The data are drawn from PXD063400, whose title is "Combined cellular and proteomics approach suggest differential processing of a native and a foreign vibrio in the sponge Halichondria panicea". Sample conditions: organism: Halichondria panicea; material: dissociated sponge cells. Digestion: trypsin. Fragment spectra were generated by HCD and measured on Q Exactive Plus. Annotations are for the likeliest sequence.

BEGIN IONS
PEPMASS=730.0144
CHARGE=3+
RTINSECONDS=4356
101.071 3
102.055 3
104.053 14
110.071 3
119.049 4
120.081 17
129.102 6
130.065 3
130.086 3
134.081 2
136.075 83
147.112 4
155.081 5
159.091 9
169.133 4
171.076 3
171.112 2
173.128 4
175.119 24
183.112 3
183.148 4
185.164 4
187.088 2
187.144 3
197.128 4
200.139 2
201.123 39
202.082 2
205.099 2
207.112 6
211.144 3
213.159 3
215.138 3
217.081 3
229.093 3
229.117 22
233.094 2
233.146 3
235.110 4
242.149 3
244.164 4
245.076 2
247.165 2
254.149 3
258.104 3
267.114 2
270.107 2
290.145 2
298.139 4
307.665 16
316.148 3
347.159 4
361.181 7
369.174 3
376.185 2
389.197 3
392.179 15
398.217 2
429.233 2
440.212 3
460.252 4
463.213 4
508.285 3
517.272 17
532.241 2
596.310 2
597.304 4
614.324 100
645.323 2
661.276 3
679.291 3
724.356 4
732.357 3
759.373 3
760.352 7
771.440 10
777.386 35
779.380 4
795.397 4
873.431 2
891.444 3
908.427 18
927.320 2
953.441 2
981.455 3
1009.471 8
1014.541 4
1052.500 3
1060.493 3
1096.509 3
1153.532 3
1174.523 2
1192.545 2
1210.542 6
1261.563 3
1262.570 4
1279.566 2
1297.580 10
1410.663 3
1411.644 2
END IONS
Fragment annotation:
y1 +R 175.119
y2 +D 290.145
y3 +A 361.181
y4 +V 460.252
y5 +G 517.272
y6 +P 614.324
y6++ 307.665
y8 +M[Oxidation]F 908.427
y9 +T 1009.471
y10 +S 1096.509
y11 +G 1153.532
y12 +G 1210.542
y13 +S 1297.580
y14 +L 1410.663
b2 +DL 229.117
b3 +Y 392.179
b4 +A 463.213
b6 +N[Deamidated]T 679.291
b8 +VL 891.444
y6-H2O 596.310
y12-H2O 1192.545
y13-H2O 1279.566
b6-H2O 661.276
b7-H2O 760.352
b8-H2O 873.431
a2 201.123
internal PG 155.081
internal VA 171.112
internal VL-CO 185.164
internal SGG 202.082
internal VL 213.159
internal N[Deamidated]T 217.081
internal PGV 254.149
internal N[Deamidated]TV-H2O 298.139
internal N[Deamidated]TV 316.148
internal N[Deamidated]TVL 429.233
internal PGVAD 440.212
imm. M 104.053
imm. F 120.081
imm. Y 136.075
Best match: DLYAN[Deamidated]TVLSGGSTM[Oxidation]FPGVADR (0.90); DLYAN[Deamidated]TVLSGGSTMFP[Oxidation]GVADR (0.05)
Mods: deamidation on N5 and oxidation on M14 | Calculated mass: 2187.0154 Da | Error: +2.7 ppm | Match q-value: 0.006 | Observed mass: 2187.021 Da | Order taken from the database: D1-L2, N5-T6, M14-F15